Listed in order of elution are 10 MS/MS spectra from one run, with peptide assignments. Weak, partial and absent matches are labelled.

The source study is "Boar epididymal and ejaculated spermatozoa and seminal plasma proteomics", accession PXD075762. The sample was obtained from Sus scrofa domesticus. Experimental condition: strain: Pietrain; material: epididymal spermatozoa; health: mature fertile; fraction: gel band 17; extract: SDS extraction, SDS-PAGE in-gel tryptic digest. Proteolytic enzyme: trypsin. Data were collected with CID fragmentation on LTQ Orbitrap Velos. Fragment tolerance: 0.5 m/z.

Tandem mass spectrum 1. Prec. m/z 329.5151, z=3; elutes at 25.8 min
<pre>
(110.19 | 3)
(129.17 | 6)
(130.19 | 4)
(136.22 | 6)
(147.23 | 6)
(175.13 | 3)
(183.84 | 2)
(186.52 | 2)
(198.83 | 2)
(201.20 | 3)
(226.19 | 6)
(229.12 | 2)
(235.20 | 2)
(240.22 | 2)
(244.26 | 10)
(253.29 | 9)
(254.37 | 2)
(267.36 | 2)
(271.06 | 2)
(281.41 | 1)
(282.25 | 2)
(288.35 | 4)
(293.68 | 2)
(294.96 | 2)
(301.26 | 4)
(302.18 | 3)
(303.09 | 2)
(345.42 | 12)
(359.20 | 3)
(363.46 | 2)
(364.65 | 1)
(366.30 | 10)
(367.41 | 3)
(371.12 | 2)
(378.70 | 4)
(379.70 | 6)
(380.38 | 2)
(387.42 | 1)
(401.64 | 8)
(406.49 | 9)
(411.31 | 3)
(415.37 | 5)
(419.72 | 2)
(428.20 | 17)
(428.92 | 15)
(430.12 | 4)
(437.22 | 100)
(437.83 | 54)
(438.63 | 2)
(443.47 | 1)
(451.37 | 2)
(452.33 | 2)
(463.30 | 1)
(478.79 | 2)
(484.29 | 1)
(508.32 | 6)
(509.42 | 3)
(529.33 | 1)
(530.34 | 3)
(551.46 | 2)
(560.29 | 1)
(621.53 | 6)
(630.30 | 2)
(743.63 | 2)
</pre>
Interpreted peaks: 147.23 is y1 +K, 244.26 is y2 +P, 345.42 is y3 +T, 508.32 is y4 +Y, 621.53 is y5 +L, 437.22 is y7²⁺ +DH, 366.30 is b3 +IDH, 129.17 is y1-H2O, 201.20 is a2, 110.19 is immonium H, 136.22 is immonium Y, 367.41 is b3+i, 509.42 is y4+i
Plausible peptides:
- IDHLYTPK [secure]
Chemical formula: C46H71N11O13; Explained intensity: 44%; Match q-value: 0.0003

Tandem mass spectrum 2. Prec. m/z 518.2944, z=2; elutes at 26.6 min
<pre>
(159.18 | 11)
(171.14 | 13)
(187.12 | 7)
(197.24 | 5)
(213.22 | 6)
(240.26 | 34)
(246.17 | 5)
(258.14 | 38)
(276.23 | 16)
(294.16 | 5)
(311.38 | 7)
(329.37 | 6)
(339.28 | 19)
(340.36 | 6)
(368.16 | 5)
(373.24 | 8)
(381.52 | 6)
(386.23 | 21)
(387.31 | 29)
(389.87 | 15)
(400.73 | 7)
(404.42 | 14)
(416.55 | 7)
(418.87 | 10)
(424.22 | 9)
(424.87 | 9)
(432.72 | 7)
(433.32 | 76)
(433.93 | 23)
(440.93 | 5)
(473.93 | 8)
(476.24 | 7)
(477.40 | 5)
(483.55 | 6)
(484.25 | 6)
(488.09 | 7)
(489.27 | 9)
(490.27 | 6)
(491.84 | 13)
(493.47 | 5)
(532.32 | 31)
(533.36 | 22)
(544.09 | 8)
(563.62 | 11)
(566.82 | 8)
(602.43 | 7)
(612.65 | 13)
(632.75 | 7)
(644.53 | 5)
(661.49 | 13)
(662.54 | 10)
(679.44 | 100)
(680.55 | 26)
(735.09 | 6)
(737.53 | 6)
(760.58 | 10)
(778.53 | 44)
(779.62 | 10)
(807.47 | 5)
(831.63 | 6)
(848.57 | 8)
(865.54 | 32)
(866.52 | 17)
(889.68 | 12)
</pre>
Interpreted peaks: 276.23 is y2 +EK, 404.42 is y3 +Q, 532.32 is y4 +K, 679.44 is y5 +F, 778.53 is y6 +V, 389.87 is y6²⁺, 865.54 is y7 +S, 433.32 is y7²⁺, 171.14 is b2 +GL, 258.14 is b3 +S, 760.58 is b7, 889.68 is b8 +E, 386.23 is y3-H2O, 387.31 is y3-NH3, 240.26 is b3-H2O, 339.28 is b4-H2O, 329.37 is a4, 680.55 is y5+i, 779.62 is y6+i, 866.52 is y7+i
Plausible peptides:
- GLSVFKQEK [secure]
Chemical formula: C47H78N12O14; Explained intensity: 61%; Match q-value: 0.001

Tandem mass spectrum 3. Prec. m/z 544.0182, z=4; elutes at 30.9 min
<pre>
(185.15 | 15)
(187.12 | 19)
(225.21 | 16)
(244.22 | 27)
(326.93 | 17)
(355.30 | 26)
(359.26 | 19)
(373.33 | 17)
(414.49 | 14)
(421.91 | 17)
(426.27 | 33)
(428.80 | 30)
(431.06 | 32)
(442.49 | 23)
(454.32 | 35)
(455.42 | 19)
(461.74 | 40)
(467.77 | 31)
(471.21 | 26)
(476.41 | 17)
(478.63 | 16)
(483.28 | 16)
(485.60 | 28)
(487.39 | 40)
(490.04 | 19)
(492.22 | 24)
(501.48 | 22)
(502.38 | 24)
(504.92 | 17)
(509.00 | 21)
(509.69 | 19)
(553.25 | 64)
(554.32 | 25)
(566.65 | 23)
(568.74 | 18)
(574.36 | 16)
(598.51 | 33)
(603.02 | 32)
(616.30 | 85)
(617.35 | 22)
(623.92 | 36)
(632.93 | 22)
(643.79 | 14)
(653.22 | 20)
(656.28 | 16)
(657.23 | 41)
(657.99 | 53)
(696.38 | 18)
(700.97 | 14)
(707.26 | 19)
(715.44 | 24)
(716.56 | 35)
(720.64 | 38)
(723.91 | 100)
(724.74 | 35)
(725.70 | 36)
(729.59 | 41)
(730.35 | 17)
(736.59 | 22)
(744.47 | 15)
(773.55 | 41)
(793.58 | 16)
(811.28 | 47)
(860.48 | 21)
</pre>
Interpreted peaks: 454.32 is y4, 553.25 is y5 +V, 716.56 is y6 +Y, 773.55 is y7 +G, 860.48 is y8 +S, 431.06 is y8²⁺, 700.97 is b14²⁺, 467.77 is b14³⁺, 729.59 is b15²⁺ +G, 811.28 is b16²⁺ +Y, 225.21 is b3-H2O, 554.32 is y5+i
Plausible peptides:
- GKGIAGREDVTDNSGYVSGYK [probable]
Chemical formula: C92H145N27O34; Explained intensity: 23%; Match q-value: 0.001; Protein match: Tubulin polymerization promoting protein family member 2 (TPPP2, A0A8D0QLY7)

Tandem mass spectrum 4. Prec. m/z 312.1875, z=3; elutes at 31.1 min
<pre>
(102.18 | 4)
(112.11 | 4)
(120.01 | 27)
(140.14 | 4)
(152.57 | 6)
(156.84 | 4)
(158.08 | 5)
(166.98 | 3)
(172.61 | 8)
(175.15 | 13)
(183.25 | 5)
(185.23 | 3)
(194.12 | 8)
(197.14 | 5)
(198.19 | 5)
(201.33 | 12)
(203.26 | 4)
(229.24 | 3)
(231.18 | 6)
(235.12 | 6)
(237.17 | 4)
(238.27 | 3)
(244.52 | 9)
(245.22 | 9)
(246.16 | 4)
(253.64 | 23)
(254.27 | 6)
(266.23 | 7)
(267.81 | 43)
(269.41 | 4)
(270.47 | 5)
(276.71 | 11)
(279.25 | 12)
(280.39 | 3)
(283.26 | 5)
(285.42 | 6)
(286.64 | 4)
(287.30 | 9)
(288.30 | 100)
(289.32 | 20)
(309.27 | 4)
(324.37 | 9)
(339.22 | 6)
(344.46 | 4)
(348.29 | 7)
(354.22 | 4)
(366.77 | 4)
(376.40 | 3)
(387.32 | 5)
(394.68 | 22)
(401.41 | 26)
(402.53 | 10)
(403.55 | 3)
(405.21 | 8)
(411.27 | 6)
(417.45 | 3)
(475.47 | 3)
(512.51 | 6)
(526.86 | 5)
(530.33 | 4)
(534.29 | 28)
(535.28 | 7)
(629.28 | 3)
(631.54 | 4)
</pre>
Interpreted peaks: 175.15 is y1 +R, 288.30 is y2 +L, 401.41 is y3 +L, 201.33 is y3²⁺, 530.33 is y4 +E, 394.68 is y6²⁺ +RT, 405.21 is b3 +FRT, 534.29 is b4 +E, 267.81 is b4²⁺, 324.37 is b5²⁺ +L, 535.28 is b4+i
Plausible peptides:
- FRTELLR [secure]
Chemical formula: C42H71N13O11; Explained intensity: 45%; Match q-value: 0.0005; Protein match: Actin like 9 (ACTL9, A0A4X1VLN3)

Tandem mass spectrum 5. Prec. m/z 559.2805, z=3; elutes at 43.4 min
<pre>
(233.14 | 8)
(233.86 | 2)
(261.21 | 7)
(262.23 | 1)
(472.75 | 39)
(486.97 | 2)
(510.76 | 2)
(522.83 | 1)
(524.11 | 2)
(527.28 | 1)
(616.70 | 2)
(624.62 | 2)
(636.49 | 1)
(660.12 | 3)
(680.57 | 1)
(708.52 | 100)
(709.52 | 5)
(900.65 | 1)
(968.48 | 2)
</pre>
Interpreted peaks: 708.52 is y5 or b6
Plausible peptides:
- AVYDKMFLWM(ox)VTR [favoured]

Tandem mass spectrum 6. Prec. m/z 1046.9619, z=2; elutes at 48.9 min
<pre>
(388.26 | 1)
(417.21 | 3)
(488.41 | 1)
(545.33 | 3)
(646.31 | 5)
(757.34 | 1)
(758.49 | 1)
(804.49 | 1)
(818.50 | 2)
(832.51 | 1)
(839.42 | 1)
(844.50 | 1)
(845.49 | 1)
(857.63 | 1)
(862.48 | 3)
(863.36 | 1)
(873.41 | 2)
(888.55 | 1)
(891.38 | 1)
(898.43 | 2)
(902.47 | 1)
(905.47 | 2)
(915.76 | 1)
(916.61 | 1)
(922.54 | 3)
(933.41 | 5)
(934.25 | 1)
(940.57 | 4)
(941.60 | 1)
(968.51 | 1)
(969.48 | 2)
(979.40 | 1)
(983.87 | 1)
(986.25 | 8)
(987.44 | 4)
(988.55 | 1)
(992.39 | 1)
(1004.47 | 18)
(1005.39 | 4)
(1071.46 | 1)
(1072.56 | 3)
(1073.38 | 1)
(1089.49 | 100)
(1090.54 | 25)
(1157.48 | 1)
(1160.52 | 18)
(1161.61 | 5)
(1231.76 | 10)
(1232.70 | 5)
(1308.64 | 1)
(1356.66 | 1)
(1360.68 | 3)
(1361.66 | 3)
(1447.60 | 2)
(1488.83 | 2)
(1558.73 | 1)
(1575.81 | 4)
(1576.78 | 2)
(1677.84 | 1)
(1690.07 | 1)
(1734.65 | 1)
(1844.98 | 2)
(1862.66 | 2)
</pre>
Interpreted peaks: 417.21 is y4, 545.33 is y6 +GA, 646.31 is y7 +T, 1089.49 is y10 +PC(cam)W, 1160.52 is y11 +A, 1231.76 is y12 +A, 1360.68 is y13 +E, 1488.83 is y14 +Q, 1575.81 is y15 +S, 862.48 is b8, 933.41 is b9 +A, 1004.47 is b10 +A, 1447.60 is b13 +PC(cam)W, 1072.56 is y10-NH3, 863.36 is b8+i, 934.25 is b9+i, 1005.39 is b10+i, 1073.38 is y10-NH3+i, 1090.54 is y10+i, 1161.61 is y11+i, 1232.70 is y12+i, 1576.78 is y15+i
Plausible peptides:
- M(ox)AADLSQEAAPC(cam)WTGAGQGR [secure]
Chemical formula: C85H133N27O31S2; Explained intensity: 76%; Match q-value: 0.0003

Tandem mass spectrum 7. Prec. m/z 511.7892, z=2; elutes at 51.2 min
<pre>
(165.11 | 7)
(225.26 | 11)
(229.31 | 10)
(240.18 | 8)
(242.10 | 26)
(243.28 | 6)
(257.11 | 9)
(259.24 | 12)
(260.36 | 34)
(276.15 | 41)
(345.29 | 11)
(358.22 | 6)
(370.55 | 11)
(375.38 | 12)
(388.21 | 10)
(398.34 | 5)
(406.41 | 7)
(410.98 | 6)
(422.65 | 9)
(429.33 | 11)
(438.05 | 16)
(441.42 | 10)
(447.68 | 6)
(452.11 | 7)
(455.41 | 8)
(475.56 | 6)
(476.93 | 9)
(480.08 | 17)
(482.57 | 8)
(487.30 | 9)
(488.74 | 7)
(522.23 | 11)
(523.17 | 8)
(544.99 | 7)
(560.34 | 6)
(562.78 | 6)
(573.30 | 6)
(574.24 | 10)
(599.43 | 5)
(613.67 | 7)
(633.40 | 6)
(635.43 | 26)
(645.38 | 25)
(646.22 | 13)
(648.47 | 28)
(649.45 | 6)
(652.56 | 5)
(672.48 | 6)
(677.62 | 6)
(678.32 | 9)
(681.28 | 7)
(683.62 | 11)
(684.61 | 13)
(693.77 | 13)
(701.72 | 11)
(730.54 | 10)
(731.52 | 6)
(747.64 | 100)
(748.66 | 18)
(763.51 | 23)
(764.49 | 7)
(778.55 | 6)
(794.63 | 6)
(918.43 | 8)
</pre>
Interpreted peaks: 260.36 is y2 +KL, 388.21 is y3 +Q, 648.47 is y5 +M(ox)I, 747.64 is y6 +V, 276.15 is b2 +FQ, 375.38 is b3 +V, 522.23 is b4 +M(ox), 635.43 is b5 +I, 763.51 is b6 +Q, 730.54 is y6-NH3, 259.24 is b2-NH3, 358.22 is b3-NH3, 649.45 is y5+i, 731.52 is y6-NH3+i, 748.66 is y6+i, 764.49 is b6+i
Plausible peptides:
- FQVM(ox)IQKL [secure]
Chemical formula: C47H79N11O12S; Explained intensity: 44%; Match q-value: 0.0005; Protein match: Trafficking protein particle complex subunit 6B (TRAPPC6B, A0A8D2BYN9)

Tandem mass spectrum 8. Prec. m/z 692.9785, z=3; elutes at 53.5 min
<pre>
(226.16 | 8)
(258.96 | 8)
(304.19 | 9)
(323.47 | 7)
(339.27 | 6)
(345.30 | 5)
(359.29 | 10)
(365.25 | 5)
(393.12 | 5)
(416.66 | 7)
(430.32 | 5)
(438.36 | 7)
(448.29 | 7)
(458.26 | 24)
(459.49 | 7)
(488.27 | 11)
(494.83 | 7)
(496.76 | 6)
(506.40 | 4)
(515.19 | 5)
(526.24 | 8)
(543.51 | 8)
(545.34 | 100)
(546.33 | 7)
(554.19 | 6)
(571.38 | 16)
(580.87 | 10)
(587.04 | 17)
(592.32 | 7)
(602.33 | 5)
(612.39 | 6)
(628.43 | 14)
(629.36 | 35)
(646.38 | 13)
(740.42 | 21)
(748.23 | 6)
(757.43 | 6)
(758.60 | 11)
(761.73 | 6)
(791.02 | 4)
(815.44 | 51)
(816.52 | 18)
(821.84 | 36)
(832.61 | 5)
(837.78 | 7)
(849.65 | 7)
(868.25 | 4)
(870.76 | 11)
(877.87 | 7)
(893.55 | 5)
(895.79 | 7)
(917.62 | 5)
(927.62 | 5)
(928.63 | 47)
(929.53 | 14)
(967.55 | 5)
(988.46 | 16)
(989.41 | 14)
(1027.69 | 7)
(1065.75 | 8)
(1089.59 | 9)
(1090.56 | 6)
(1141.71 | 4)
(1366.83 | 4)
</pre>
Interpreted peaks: 488.27 is y5, 545.34 is y6 +G, 646.38 is y7 +T, 496.76 is y9²⁺ +C(cam)W, 1089.59 is y10 +P, 580.87 is y11²⁺ +A, 359.29 is b7²⁺, 988.46 is b10 +EAA, 494.83 is b10²⁺, 543.51 is b11²⁺ +P, 628.43 is y7-H2O, 629.36 is y7-NH3, 815.44 is y8-NH3, 893.55 is y17-H2O²⁺, 571.38 is b6-H2O, 821.84 is b16-H2O²⁺, 546.33 is y6+i, 816.52 is y8-NH3+i, 1090.56 is y10+i
Plausible peptides:
- MAADLSQEAAPC(cam)WTGAGQGR [probable]
Chemical formula: C85H133N27O30S2; Explained intensity: 50%; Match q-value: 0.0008

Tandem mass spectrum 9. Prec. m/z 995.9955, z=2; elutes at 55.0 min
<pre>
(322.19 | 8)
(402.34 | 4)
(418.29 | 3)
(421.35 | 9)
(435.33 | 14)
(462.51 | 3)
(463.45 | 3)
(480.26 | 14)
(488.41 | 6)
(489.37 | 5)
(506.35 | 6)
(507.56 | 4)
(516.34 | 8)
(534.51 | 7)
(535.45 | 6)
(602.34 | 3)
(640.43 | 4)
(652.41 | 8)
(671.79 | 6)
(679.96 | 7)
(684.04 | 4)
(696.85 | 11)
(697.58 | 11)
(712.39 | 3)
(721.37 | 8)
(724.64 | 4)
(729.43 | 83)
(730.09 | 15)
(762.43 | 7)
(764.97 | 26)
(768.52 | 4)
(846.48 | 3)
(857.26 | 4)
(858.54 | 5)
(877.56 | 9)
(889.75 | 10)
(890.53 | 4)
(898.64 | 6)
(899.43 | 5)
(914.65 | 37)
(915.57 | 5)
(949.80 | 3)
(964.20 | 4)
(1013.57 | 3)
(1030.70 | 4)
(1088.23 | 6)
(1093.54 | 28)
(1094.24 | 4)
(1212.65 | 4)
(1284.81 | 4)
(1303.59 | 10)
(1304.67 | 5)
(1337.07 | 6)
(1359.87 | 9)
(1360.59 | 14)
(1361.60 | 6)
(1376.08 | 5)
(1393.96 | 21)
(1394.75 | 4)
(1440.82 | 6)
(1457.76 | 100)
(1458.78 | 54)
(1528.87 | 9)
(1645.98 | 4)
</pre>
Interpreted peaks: 762.43 is y6, 877.56 is y7 +D, 1093.54 is y9 +DT, 1303.59 is y11 +PL, 652.41 is y11²⁺, 1360.59 is y12 +G, 1457.76 is y13 +P, 729.43 is y13²⁺, 1528.87 is y14 +A, 764.97 is y14²⁺, 846.48 is y15²⁺ +Y, 889.75 is y16²⁺ +S, 534.51 is b5, 898.64 is b9, 1013.57 is b10 +D, 1440.82 is y13-NH3, 516.34 is b5-H2O, 435.33 is a4, 506.35 is a5, 1304.67 is y11+i, 1361.60 is y12+i, 1458.78 is y13+i
Plausible peptides:
- VLSYAPGPLDTDM(ox)QQIAR [secure]
Chemical formula: C86H139N23O29S; Explained intensity: 60%; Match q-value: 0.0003

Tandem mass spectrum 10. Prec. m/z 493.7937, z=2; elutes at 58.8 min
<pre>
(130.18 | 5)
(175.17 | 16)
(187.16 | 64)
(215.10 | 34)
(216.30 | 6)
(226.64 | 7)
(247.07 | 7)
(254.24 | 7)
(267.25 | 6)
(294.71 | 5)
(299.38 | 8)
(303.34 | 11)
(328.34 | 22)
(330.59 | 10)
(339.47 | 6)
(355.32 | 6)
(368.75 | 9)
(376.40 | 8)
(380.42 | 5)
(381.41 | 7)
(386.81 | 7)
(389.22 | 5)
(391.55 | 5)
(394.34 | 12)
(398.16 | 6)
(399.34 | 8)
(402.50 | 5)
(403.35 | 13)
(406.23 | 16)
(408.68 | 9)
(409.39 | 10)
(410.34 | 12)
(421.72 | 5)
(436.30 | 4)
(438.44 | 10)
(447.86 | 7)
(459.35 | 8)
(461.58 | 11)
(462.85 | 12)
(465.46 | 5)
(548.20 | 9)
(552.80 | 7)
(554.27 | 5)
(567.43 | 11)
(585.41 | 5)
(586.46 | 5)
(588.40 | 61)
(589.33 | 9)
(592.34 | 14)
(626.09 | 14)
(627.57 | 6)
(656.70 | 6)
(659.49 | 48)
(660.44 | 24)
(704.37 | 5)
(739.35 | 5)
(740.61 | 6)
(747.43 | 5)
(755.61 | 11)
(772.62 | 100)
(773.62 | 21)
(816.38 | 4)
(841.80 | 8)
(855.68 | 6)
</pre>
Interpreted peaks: 175.17 is y1 +R, 303.34 is y2 +Q, 402.50 is y3 +V, 588.40 is y4 +W, 659.49 is y5 +A, 330.59 is y5²⁺, 772.62 is y6 +L, 215.10 is b2 +TL, 328.34 is b3 +L, 399.34 is b4 +A, 585.41 is b5 +W, 755.61 is y6-NH3, 381.41 is b4-H2O, 567.43 is b5-H2O, 187.16 is a2, 589.33 is y4+i, 660.44 is y5+i, 773.62 is y6+i
Plausible peptides:
- TLLAWVQR [secure]
Chemical formula: C46H75N13O11; Explained intensity: 57%; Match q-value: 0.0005; Protein match: Calmin (CLMN, A0A8D1V7X1)